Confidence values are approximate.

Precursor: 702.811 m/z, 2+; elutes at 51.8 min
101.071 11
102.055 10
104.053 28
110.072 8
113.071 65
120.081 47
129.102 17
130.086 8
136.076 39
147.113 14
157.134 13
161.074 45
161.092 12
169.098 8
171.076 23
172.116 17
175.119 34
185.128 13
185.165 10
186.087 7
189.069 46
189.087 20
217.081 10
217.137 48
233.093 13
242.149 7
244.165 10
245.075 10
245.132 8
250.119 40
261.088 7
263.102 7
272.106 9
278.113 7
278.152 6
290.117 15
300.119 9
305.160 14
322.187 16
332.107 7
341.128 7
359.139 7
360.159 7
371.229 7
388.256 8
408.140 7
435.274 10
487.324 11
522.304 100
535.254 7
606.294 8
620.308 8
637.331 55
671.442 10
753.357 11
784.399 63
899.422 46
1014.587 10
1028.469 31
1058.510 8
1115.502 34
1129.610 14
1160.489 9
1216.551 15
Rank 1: MLDEYFAEQMK
Confidence in the match: very strong
Lower-ranked matches: none in contention
Formula: C62H93N13O20S2; Calculated monoisotopic mass: 1403.6101 Da; Explained intensity: 23%; Cleavages seen: 7 of 10; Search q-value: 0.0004; From protein: RNA helicase (Rs1, Q7JQN4); Residues: 316-326; Taxon: Drosophila melanogaster; Neutral mass: 1403.607 Da; Order not fixed by the main ion series: M1-L2, E4-Y5, E8-Q9
Annotated peaks: 101.071 imm. Q, 102.055 imm. E, 104.053 imm. M, 120.081 imm. F, 129.102 y1-H2O, 130.086 y1-NH3, 136.076 imm. Y, 147.113 y1, 217.137 a2, 245.132 b2, 278.152 y2, 360.159 b3, 535.254 y4, 606.294 y5, 753.357 y6, 1160.489 y9

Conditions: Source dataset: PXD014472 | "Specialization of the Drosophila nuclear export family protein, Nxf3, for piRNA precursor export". Material from Drosophila melanogaster was analysed. Peptides were generated by digestion with trypsin. The instrument in this experiment was Q Exactive HF; ions were fragmented by HCD.